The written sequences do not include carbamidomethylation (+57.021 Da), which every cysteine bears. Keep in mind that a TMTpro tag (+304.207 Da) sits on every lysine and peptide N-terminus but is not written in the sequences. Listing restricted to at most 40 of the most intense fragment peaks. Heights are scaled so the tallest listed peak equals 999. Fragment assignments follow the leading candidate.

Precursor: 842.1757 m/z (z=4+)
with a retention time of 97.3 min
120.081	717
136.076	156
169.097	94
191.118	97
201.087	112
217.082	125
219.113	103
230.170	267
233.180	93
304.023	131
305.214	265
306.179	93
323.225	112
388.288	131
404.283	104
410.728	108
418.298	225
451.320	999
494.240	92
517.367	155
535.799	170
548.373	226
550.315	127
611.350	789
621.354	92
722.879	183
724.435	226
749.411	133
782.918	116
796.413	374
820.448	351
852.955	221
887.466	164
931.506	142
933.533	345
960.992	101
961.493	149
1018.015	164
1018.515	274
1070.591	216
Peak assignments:
m/z 120.081: imm. F
m/z 136.076: imm. Y
m/z 191.118: internal-FA-CO
m/z 201.087: internal-AE
m/z 217.082: internal-SE
m/z 219.113: internal-FA
m/z 305.214: whole tag
m/z 306.179: y2(2+)
m/z 451.320: y1
m/z 535.799: b8(2+)
m/z 550.315: b3
m/z 611.350: y2
m/z 621.354: b4
m/z 722.879: b12(2+)
m/z 724.435: y3
m/z 749.411: b5
m/z 796.413: b13(2+)
m/z 820.448: b6
m/z 852.955: b14(2+)
m/z 887.466: b15-H2O(2+)
m/z 933.533: b7
m/z 960.992: b16(2+)
m/z 961.493: b16(2+) iso1
m/z 1018.015: b17(2+)
m/z 1018.515: b17(2+) iso1
m/z 1070.591: b8
Peptide: SSAAQAIHPGYGFLSENMEFAELCK
Match confidence: firm
PTMs: only the fixed ones
Molecular formula: C137[13C]14H231N33[15N]4O45S2
Monoisotopic mass: 3364.6717 Da
Matched intensity: 77%
Source protein: Methylcrotonoyl-CoA carboxylase subunit alpha, mitochondrial (Mccc1, F1LP30)
Position in protein: 159-183
Organism: Rattus norvegicus
Neutral mass: 3364.674 Da

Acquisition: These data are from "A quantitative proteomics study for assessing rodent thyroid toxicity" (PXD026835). organism=Rattus norvegicus. Sample conditions: strain: Wistar (RjHan:WI), male; material: liver; fraction: 2. The protease used was trypsin. The measurements used Q Exactive HF as the mass spectrometer and HCD for fragmentation.